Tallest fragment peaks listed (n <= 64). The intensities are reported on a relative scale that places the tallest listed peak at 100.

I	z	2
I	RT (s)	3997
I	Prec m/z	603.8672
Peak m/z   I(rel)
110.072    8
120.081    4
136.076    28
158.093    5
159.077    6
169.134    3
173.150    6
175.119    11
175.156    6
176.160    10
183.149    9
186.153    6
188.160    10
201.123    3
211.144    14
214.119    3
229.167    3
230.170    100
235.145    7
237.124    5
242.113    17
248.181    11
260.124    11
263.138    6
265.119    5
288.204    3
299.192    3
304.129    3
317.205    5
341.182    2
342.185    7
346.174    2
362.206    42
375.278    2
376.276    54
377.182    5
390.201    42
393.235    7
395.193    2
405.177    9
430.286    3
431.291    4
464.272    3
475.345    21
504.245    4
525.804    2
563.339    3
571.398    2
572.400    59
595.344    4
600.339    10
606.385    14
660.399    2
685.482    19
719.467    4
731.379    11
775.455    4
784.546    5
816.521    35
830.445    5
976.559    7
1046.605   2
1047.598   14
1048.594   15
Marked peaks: y1 = 376.28 | y2 = 475.35 | y3 = 572.40 | y4 = 685.48 | y5 = 784.55 | b2 = 159.08 | b3 = 260.12 | b3-H2O = 242.11 | b4-H2O = 405.18 | b5-H2O = 504.25 | immonium Y = 136.08 | whole tag = 230.17
Ranked matches:
1) TGTYVLPVK[TMT6plex] [0.99]
Modifications: a TMT 6/10/11-plex tag on K9; Theoretical neutral mass: 1205.7223 Da; Precursor mass error: -2.0 ppm; Matched intensity: 46%; Bonds covered: 7 of 8; Protein match: Alpha-2-macroglobulin (A2M, A0ABI7YCN6); Protein positions: 497-505; Neutral mass: 1205.720 Da; Order taken from the database: T1-G2

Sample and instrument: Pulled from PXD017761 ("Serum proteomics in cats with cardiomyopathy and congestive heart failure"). Source organism: Felis catus. The sample: material: serum. enzyme=trypsin. Mass spectrometer: Q Exactive.